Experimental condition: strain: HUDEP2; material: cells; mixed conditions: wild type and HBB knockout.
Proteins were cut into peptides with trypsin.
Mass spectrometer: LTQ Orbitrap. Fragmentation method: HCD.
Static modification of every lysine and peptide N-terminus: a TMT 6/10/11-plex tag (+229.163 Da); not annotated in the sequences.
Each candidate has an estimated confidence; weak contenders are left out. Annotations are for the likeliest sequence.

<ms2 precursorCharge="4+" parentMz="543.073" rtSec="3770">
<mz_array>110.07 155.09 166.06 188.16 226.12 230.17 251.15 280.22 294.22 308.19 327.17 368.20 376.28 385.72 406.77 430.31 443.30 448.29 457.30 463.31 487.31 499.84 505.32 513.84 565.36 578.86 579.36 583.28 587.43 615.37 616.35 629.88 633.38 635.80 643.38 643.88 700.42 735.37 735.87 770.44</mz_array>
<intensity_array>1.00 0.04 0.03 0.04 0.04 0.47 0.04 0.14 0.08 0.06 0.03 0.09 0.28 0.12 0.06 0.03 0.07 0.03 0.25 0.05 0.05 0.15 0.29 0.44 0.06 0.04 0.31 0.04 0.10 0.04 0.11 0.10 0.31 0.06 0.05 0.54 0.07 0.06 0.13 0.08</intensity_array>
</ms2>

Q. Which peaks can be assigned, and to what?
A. 376.28 [y1 +K]; 505.32 [y2 +E]; 633.38 [y3 +Q]; 770.44 [y4 +H]; 385.72 [y4^2]; 587.43 [b1 +K]; 294.22 [b1^2]; 406.77 [b3^2 +PQ]; 457.30 [b4^2 +T]; 513.84 [b5^2 +L]; 579.36 [b6^2 +M]; 643.88 [b7^2 +E]; 700.42 [b8^2 +L]; 487.31 [y2-H2O]; 615.37 [y3-H2O]; 616.35 [y3-NH3]; 308.19 [y3-H2O^2]; 448.29 [b4-H2O^2]; 226.12 [PQ internal]; 251.15 [LH internal]; 327.17 [PQT internal]; 110.07 [Imm-H]; 230.17 [intact tag]

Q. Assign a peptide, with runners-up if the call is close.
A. KPQTLMELHQEK
Probability: 0.99
Next best: nothing close